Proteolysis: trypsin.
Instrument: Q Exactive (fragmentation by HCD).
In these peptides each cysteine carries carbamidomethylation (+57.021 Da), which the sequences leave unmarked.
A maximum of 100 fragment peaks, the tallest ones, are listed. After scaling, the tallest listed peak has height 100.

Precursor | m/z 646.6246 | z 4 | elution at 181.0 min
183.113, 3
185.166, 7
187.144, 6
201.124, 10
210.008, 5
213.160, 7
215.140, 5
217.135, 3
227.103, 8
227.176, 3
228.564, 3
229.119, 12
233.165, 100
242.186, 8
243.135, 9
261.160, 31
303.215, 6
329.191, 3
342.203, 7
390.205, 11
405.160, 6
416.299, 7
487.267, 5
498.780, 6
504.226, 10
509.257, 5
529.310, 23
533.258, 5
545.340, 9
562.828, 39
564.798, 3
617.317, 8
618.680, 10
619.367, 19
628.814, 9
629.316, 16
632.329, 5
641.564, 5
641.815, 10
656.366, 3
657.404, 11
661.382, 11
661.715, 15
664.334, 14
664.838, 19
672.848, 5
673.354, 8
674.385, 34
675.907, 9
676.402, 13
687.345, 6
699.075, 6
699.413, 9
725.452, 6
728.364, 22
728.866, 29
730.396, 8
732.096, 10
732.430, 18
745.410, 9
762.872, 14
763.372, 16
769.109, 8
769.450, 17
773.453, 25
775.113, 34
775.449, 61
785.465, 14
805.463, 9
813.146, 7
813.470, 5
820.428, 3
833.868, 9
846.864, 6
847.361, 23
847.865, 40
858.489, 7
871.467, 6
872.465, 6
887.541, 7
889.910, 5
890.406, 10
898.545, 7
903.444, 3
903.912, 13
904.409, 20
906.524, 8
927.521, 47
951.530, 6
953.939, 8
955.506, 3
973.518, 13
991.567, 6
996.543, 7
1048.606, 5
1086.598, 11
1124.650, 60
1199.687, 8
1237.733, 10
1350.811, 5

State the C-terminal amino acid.
Lysine, symbol K.

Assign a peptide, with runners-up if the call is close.
1) FLEVIKPFCVILPEIQKPERK	near certain, 99%

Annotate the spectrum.
m/z 233.165: a2
m/z 775.449: y19+++ isotope
m/z 1124.650: y9
m/z 927.521: y15++
m/z 562.828: y9++
m/z 775.113: y19+++
m/z 261.160: b2
m/z 529.310: y4
m/z 619.367: y10++
m/z 732.430: y18+++ isotope
m/z 661.715: y16+++ isotope
m/z 785.465: y6
m/z 390.205: b3
m/z 661.382: y16+++
m/z 657.404: y5
m/z 732.096: y18+++
m/z 1237.733: y10
m/z 618.680: y15+++
m/z 504.226: int PFCV
m/z 675.907: y11++
m/z 699.413: y17+++ isotope
m/z 805.463: y13++
m/z 730.396: int PFCVIL
m/z 617.317: int PFCVI
m/z 342.203: int LEV
m/z 898.545: y7
m/z 303.215: y2
m/z 991.567: y16++
m/z 699.075: y17+++
m/z 405.160: int PFC
m/z 725.452: y12++
m/z 533.258: int KPFC
m/z 1350.811: y11

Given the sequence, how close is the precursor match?
theoretical_mz=646.6237; error=+1.3 ppm.